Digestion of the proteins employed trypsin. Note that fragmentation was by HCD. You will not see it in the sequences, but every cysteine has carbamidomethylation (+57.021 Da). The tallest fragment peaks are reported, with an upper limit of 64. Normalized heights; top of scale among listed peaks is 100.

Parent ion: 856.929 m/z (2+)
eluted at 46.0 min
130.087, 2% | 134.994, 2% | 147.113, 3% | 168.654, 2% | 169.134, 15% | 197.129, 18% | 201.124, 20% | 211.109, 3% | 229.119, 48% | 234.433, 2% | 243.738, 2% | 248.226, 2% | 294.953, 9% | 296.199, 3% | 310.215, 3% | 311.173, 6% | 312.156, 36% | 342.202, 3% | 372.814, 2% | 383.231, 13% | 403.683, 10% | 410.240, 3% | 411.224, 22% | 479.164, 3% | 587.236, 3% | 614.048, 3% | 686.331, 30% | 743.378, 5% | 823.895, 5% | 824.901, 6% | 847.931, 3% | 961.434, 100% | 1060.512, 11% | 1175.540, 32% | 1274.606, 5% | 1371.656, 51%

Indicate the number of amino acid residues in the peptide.
15 residues.

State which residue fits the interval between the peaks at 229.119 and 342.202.
They sit 113.083 apart, and that matches leucine or isoleucine (L/I) (residue mass 113.084).

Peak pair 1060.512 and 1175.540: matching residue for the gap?
A gap of 115.028 fits asparagine (N) with deamidation, residue mass 115.027.

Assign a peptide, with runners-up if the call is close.
EVIPVN[Deamidated]VPEAQEEMK (prob. 0.99)

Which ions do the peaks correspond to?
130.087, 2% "y1-NH3" | 134.994, 2% "?" | 147.113, 3% "y1" | 168.654, 2% "?" | 169.134, 15% "PV-CO internal" | 197.129, 18% "PV internal" | 201.124, 20% "a2" | 211.109, 3% "b2-H2O" | 229.119, 48% "b2" | 234.433, 2% "?" | 243.738, 2% "?" | 248.226, 2% "?" | 294.953, 9% "?" | 296.199, 3% "?" | 310.215, 3% "VIP internal" | 311.173, 6% "?" | 312.156, 36% "PVN[Deamidated] internal" | 342.202, 3% "b3" | 372.814, 2% "?" | 383.231, 13% "?" | 403.683, 10% "?" | 410.240, 3% "?" | 411.224, 22% "PVN[Deamidated]V internal" | 479.164, 3% "?" | 587.236, 3% "?" | 614.048, 3% "?" | 686.331, 30% "y12^2" | 743.378, 5% "?" | 823.895, 5% "?" | 824.901, 6% "?" | 847.931, 3% "prec-H2O^2" | 961.434, 100% "y8" | 1060.512, 11% "y9" | 1175.540, 32% "y10" | 1274.606, 5% "y11" | 1371.656, 51% "y12"

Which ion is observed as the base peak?
The signal at m/z 961.434 corresponds to y8, namely the last 8 residues (PEAQEEMK), charge 1+.

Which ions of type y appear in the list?
y1, y8, y9, y10, y11 and y12.

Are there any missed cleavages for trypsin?
No missed sites.